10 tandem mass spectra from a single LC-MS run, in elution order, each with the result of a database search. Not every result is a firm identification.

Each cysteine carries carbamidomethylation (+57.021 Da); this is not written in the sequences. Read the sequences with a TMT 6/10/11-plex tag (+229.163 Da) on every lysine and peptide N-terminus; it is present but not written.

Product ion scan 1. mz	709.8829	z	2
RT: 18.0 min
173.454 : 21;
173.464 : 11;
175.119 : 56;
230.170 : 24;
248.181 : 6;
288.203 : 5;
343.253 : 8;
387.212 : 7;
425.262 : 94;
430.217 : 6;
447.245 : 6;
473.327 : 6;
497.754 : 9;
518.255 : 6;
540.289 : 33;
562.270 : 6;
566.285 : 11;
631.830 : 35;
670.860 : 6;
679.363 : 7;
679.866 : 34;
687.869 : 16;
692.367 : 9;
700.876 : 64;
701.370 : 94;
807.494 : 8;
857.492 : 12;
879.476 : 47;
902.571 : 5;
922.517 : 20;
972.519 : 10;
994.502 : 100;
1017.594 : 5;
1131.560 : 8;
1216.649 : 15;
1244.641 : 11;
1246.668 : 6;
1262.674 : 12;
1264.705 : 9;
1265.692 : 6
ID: YGCIRDHLR, 0.60
Fragment annotation:
  175.12 y(1)+
  288.20 y(2)+
  425.26 y(3)+
  540.29 y(4)+
  879.48 b(5)+
  994.50 b(6)+
  497.75 b(6)++
  1131.56 b(7)+
  566.29 b(7)++
  1244.64 b(8)+
  679.36 y(5)-NH3+
  1216.65 a(8)+
  700.88 precursor-H2O++
  701.37 precursor-NH3++
  230.17 whole tag

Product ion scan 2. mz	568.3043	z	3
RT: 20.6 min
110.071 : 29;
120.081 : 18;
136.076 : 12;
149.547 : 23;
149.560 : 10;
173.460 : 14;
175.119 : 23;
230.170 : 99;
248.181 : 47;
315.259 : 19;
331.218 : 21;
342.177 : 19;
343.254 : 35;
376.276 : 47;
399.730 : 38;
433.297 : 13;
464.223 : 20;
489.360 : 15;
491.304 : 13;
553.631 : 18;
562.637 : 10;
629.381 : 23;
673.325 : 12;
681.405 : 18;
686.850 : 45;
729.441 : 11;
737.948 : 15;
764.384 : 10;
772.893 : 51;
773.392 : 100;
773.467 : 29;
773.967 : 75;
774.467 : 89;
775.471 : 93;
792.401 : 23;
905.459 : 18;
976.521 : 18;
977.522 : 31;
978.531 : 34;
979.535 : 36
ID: none found

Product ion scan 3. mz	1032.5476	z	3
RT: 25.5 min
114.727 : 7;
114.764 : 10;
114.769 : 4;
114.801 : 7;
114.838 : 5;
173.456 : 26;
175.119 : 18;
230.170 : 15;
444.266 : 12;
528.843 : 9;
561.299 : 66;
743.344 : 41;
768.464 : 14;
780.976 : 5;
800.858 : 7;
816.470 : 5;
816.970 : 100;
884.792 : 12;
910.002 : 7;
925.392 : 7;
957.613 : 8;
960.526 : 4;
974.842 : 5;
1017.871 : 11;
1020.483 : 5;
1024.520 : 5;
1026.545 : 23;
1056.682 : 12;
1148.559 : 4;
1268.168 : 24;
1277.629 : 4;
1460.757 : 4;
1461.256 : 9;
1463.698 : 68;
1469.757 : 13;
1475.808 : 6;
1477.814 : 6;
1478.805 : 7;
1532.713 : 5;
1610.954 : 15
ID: VDKGVVPLAGTDGETTTQGLDGLSER with a sodium ion in place of a proton (+21.982 Da) (unlocalised), 0.40
Fragment annotation:
  175.12 y(1)+
  561.30 y(5)+
  1277.63 y(12)+
  743.34 y(14)++
  800.86 y(15)++
  1020.48 y(20)++
  884.79 y(24)+++
  444.27 b(2)+
  957.61 b(5)+
  1056.68 b(6)+
  528.84 b(6)++
  1610.95 b(12)+
  910.00 b(14)++
  960.53 b(15)++
  1268.17 b(21)++
  1461.26 b(25)++
  1026.55 precursor-H2O+++
  230.17 whole tag

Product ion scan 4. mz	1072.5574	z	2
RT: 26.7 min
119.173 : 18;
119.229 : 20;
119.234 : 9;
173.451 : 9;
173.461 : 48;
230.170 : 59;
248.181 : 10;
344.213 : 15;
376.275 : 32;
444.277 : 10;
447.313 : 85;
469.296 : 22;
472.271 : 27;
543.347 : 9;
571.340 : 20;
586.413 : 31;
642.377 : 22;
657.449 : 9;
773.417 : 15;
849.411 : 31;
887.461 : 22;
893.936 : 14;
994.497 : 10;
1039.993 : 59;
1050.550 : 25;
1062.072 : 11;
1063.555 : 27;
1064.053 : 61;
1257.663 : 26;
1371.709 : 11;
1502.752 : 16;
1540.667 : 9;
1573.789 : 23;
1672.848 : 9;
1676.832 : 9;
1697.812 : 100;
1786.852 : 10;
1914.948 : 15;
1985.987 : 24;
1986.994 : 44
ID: NQVAMNPTNTIFDAK, carrying a sodium ion in place of a proton (+21.982 Da) at an undetermined site, 0.90
Fragment annotation:
  376.28 y(1)+
  447.31 y(2)+
  1257.66 y(9)+
  1371.71 y(10)+
  1502.75 y(11)+
  1573.79 y(12)+
  1672.85 y(13)+
  344.21 b(1)+
  472.27 b(2)+
  571.34 b(3)+
  642.38 b(4)+
  773.42 b(5)+
  887.46 b(6)+
  1697.81 b(13)+
  444.28 a(2)+
  543.35 a(3)+
  1063.56 precursor-H2O++
  1064.05 precursor-NH3++
  230.17 whole tag

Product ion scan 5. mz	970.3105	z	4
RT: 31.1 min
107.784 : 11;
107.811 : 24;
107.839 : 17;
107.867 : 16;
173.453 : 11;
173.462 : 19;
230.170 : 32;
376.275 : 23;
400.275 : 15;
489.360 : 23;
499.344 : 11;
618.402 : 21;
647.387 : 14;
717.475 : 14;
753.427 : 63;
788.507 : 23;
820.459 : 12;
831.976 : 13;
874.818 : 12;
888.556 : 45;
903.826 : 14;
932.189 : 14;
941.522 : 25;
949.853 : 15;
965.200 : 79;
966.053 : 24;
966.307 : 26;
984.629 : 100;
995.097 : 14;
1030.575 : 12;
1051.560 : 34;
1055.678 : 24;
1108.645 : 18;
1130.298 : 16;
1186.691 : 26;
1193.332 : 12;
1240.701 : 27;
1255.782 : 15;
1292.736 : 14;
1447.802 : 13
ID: AVVLMSHLGRPDGVPMPDKYSLAPVAVELK via the M+1 peak, 0.99
Formula: C168[13C]12H297N40[15N]3O46S2; Monoisotopic mass: 3876.1978 Da
Fragment annotation:
  376.28 y(1)+
  489.36 y(2)+
  618.40 y(3)+
  717.48 y(4)+
  788.51 y(5)+
  984.63 y(7)+
  1055.68 y(8)+
  1255.78 y(10)+
  888.56 y(12)++
  1108.65 y(16)++
  1186.69 y(18)++
  1292.74 y(20)++
  400.28 b(2)+
  499.34 b(3)+
  647.39 b(10)++
  753.43 b(12)++
  1051.56 b(18)++
  820.46 b(19)+++
  874.82 b(20)+++
  903.83 b(21)+++
  941.52 b(22)+++
  965.20 b(23)+++
  1030.58 b(25)+++
  1130.30 b(28)+++
  230.17 whole tag

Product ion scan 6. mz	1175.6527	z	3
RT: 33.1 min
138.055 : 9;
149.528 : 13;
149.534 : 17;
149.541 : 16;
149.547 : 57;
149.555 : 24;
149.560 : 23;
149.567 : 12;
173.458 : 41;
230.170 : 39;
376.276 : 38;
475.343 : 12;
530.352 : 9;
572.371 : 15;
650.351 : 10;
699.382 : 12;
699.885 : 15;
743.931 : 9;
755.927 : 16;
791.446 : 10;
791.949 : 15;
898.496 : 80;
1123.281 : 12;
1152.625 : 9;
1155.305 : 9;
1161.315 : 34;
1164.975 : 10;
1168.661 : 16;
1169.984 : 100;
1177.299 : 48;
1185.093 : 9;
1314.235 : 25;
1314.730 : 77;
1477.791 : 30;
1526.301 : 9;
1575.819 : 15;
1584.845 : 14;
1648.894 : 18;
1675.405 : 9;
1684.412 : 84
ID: SVRPNDEVTAVLAVQTELKECMVVK plus a sodium ion in place of a proton (+21.982 Da), site not determined, 0.40
Fragment annotation:
  376.28 y(1)+
  475.34 y(2)+
  743.93 y(8)++
  1314.24 y(19)++
  572.37 b(3)+
  898.50 b(6)+
  699.38 b(11)++
  755.93 b(12)++
  791.45 b(13)++
  1169.98 precursor-NH3+++
  230.17 whole tag
  699.89 b(11)++ isotope
  791.95 b(13)++ isotope

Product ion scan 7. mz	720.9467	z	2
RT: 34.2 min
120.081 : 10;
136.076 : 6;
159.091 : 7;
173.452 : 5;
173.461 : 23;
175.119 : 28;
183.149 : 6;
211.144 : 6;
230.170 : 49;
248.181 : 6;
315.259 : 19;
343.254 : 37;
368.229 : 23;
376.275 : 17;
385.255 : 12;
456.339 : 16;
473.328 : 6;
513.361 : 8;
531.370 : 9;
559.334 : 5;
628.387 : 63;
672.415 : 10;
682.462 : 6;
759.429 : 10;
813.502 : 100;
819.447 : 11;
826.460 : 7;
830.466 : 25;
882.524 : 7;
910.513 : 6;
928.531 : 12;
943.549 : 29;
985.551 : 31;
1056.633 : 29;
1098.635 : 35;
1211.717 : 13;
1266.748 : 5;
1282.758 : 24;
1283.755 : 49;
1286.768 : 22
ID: LIGN(deam)MALLPIR, 0.99
Formula: C63[13C]4H118N15[15N]O16S; Monoisotopic mass: 1439.8737 Da
Fragment annotation:
  175.12 y(1)+
  385.26 y(3)+
  682.46 y(6)+
  813.50 y(7)+
  928.53 y(8)+
  985.55 y(9)+
  1098.64 y(10)+
  343.25 b(1)+
  456.34 b(2)+
  513.36 b(3)+
  628.39 b(4)+
  759.43 b(5)+
  830.47 b(6)+
  943.55 b(7)+
  1056.63 b(8)+
  368.23 y(3)-NH3+
  315.26 a(1)+
  183.15 internal LP-CO
  211.14 internal LP
  230.17 whole tag

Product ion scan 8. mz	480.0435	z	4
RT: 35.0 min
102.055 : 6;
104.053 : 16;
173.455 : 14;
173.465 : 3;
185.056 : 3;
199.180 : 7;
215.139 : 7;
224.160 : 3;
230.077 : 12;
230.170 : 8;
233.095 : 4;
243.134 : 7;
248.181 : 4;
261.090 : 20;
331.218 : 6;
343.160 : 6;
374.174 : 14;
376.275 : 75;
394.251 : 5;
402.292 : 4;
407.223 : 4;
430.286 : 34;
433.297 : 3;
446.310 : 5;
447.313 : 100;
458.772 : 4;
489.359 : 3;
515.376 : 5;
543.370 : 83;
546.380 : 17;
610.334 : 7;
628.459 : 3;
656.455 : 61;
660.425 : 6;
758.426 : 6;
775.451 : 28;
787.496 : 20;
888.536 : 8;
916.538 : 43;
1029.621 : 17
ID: TVLIMELIN(deam)NVAK, 0.90; alternatively TVLIMELINN(deam)VAK, 0.05
The site of the modification is ambiguous.
Formula: C81[13C]8H155N17[15N]2O24S; Monoisotopic mass: 1916.1422 Da
Fragment annotation for the first candidate:
  376.28 y(1)+
  447.31 y(2)+
  224.16 y(2)++
  546.38 y(3)+
  660.43 y(4)+
  775.45 y(5)+
  888.54 y(6)+
  331.22 b(1)+
  430.29 b(2)+
  543.37 b(3)+
  656.46 b(4)+
  787.50 b(5)+
  916.54 b(6)+
  1029.62 b(7)+
  758.43 y(5)-NH3+
  402.29 a(2)+
  515.38 a(3)+
  628.46 a(4)+
  215.14 internal EL-CO
  230.08 internal N(deam)N
  233.10 internal ME-CO
  243.13 internal EL
  261.09 internal ME
  343.16 internal IN(deam)N
  374.17 internal IME
  102.06 imm. E
  104.05 imm. M
  230.17 whole tag

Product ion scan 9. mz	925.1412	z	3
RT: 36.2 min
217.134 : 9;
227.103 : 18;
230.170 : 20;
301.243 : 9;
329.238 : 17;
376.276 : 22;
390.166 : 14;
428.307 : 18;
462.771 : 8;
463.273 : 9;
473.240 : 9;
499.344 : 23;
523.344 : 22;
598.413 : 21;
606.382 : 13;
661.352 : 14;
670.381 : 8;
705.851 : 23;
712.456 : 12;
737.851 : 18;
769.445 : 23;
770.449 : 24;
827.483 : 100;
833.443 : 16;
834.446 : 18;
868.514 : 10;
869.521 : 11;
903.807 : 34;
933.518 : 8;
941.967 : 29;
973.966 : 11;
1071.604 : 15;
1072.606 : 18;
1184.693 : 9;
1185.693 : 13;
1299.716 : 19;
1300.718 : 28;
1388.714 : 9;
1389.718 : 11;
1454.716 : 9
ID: VVAVNDPFIDPEYMVYM(ox)FK, carrying a sodium ion in place of a proton (+21.982 Da) at an undetermined site, 0.90
Fragment annotation:
  376.28 y(1)+
  523.34 y(2)+
  670.38 y(3)+
  833.44 y(4)+
  737.85 y(9)++
  973.97 y(13)++
  329.24 b(1)+
  428.31 b(2)+
  499.34 b(3)+
  598.41 b(4)+
  712.46 b(5)+
  827.48 b(6)+
  1071.60 b(8)+
  1184.69 b(9)+
  1299.72 b(10)+
  606.38 y(3)-CH4SO+
  769.45 y(4)-CH4SO+
  868.51 y(5)-CH4SO+
  705.85 y(9)-CH4SO++
  941.97 y(13)-CH4SO++
  301.24 a(1)+
  903.81 precursor-CH4SO+++
  473.24 internal DPFI
  230.17 whole tag
  869.52 y(5)-CH4SO+ isotope
  1072.61 b(8)+ isotope
  1300.72 b(10)+ isotope

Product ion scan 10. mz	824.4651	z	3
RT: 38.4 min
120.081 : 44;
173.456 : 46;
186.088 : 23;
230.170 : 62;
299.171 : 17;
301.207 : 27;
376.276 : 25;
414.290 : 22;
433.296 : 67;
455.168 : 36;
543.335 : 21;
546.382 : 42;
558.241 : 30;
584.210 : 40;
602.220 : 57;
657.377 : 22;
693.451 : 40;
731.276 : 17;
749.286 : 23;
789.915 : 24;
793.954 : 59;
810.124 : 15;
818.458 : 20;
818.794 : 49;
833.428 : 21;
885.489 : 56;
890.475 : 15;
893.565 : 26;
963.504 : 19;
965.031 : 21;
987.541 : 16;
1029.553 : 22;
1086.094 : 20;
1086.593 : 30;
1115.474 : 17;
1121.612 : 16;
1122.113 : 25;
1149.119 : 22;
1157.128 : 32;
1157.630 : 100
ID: AIENIDTLTNLESLFLGK plus a sodium ion in place of a proton (+21.982 Da), site not determined, 0.90
Fragment annotation:
  376.28 y(1)+
  433.30 y(2)+
  546.38 y(3)+
  693.45 y(4)+
  893.57 y(6)+
  793.95 y(12)++
  965.03 y(15)++
  1029.55 y(16)++
  1086.09 y(17)++
  301.21 b(1)+
  414.29 b(2)+
  543.34 b(3)+
  657.38 b(4)+
  885.49 b(6)+
  818.46 precursor-H2O+++
  818.79 precursor-NH3+++
  120.08 imm. F
  230.17 whole tag
  1086.59 y(17)++ isotope

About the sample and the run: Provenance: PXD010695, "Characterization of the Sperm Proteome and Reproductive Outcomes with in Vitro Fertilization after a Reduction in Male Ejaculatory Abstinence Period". The sample is from Homo sapiens. Sample conditions: material: sperm from semen; clinical group: normal. For digestion, trypsin was used. Fragmentation by HCD; spectra measured on Orbitrap Fusion.